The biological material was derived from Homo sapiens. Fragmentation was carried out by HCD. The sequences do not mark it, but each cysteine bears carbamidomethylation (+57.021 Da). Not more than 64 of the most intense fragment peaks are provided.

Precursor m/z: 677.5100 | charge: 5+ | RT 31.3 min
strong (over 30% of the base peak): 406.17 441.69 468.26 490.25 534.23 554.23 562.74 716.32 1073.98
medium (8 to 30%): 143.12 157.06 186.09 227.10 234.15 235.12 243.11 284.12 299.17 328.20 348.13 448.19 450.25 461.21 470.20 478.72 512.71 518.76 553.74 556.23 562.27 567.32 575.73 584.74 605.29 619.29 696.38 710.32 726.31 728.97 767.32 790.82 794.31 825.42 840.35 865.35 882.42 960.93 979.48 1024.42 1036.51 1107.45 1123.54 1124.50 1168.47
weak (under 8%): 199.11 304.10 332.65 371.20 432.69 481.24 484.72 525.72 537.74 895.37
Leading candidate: [Acetyl]-AHLTCEAGQGIPEGTCHAAQESGPGEEVPHSK
ID confidence: fairly high, 90%
Runners-up: none
PTMs: acetylation on the N-terminus | Molecular formula: C139H215N43O52S2 | Calculated mass: 3382.4943 Da | Share of listed intensity explained: 38% | Bonds covered: 12 of 31 | Source protein: KN motif and ankyrin repeat domain-containing protein 4 (KANK4, Q5T7N3) | Species: Homo sapiens | Neutral mass: 3382.514 Da
Ion assignments: 234.15 y2, 243.11 internal GQG, 284.12 internal PEG, 299.17 internal QGI, 371.20 y3, 432.69 b8-H2O++, 441.69 b8++, 450.25 y4-H2O, 468.26 y4, 481.24 y9-H2O++, 490.25 y9++, 518.76 y10++, 525.72 b10-NH3++, 534.23 b10++, 562.27 y11++, 567.32 y5, 825.42 y7, 882.42 y8, 960.93 y18++, 979.48 y9, 1036.51 y10, 1123.54 y11